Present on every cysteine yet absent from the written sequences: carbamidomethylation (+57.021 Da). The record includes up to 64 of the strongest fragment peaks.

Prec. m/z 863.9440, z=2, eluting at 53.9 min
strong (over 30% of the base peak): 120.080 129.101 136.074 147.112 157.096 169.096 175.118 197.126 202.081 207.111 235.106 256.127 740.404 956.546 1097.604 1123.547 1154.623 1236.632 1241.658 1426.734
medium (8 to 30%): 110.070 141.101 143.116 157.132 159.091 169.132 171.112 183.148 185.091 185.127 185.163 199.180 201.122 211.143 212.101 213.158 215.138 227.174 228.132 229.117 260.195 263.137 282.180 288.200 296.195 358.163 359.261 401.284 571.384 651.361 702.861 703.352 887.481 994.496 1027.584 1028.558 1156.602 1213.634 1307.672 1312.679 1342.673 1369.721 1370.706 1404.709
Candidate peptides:
1. SNVGGASGPLFGTFFIR, almost certain, 99%
Modifications: none
Elemental formula: C80H119N21O22
Monoisotopic mass: 1725.8839 Da
Mass error: -6.0 ppm
Bond coverage: 11 of 16
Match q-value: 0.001
Order not fixed by the main ion series: S1-N2, P9-L10, G12-F15
Fragment matches:
immonium F: 120.080
y1: 175.118
b2: 202.081
y2: 288.200
y6: 740.404
y7: 887.481
y9: 1097.604
y10: 1154.623
y11: 1241.658
y12: 1312.679
y13: 1369.721
y14: 1426.734

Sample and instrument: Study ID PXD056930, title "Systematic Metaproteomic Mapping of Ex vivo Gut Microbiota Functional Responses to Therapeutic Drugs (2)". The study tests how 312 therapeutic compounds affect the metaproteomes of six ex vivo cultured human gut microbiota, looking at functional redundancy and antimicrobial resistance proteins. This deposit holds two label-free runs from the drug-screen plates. Experimental condition: organism: human gut metagenome; material: feces (ex vivo cultured gut microbiota). Digestion was done with trypsin. Instrument: Orbitrap Exploris 480; fragmentation: HCD.